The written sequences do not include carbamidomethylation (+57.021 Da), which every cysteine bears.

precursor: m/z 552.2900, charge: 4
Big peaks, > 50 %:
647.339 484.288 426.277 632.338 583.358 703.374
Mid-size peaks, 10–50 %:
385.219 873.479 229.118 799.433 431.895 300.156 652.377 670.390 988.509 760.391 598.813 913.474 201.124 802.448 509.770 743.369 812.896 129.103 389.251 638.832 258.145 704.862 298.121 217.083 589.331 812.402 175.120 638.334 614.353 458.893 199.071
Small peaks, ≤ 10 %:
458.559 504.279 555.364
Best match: RIDVVSENPGQTHFHTIQK
Match probability: 90%
Next best: n/a
Precursor mass error: +0.8 ppm
Protein: F-box/LRR-repeat protein 3 (FBXL3, Q9UKT7)
Location: 256-274
Species: Homo sapiens
Measured neutral mass: 2205.131 Da
Stretches of unproven order: R1-D3, G10-K19
Annotated peaks: y11^2+ at 647.34, b4 at 484.29, b5 at 583.36, b3 at 385.22, int ID at 229.12, b7 at 799.43, y11^3+ at 431.90, b6-H2O at 652.38, b6 at 670.39, y10^2+ at 598.81, b8 at 913.47, int ID-CO at 201.12, y1-H2O at 129.10, y11-NH3^2+ at 638.83, y2-NH3 at 258.15, int SE at 217.08, y14^2+ at 812.40, y11-H2O^2+ at 638.33, int SE-H2O at 199.07, a5 at 555.36

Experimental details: In terms of species, the sample is from Homo sapiens. Fragmentation used: HCD.